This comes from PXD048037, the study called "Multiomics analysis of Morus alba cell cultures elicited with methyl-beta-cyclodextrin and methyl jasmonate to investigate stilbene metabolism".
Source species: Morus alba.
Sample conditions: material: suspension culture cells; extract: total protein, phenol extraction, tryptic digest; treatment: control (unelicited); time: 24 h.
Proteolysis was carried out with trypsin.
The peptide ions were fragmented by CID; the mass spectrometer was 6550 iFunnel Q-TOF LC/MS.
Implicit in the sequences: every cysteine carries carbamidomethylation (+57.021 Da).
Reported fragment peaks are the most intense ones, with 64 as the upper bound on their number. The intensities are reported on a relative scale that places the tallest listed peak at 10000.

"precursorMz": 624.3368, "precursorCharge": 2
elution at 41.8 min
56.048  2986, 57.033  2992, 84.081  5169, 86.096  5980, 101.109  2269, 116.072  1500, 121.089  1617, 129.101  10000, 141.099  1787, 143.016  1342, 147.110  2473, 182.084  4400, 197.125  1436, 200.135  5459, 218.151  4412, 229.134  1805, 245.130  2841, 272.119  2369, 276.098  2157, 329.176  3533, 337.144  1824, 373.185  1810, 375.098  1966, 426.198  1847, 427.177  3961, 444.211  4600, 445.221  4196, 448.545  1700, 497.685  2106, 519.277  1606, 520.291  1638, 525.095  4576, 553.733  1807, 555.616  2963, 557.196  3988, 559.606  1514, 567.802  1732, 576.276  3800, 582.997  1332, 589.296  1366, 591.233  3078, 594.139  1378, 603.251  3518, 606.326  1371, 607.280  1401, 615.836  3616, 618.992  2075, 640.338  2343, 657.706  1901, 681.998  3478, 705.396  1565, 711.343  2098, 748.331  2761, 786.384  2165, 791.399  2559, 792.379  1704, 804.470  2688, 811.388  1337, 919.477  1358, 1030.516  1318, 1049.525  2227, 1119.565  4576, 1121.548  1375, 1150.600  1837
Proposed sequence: KAEDVVSGMLAK (99%)
Mods: none; Precursor error: -0.1 ppm; Share of listed intensity explained: 42%; Bonds covered: 9 of 11; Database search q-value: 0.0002; Neutral mass: 1246.659 Da
Annotation: 129.101 is y1-H2O+, 86.096 is imm. L/I, 200.135 is b2+, 84.081 is imm. K-NH3, 444.211 is b4+, 1119.565 is y11+, 218.151 is y2+, 427.177 is b4-NH3+, 615.836 is p-NH3++, 329.176 is b3+, 804.470 is y8+, 147.110 is y1+, 101.109 is a1+, 786.384 is b8+, 276.098 is internal SGM, 426.198 is b4-H2O+, 705.396 is y7+, 606.326 is y6+, 589.296 is y6-NH3+, 919.477 is y9+, 1030.516 is b10+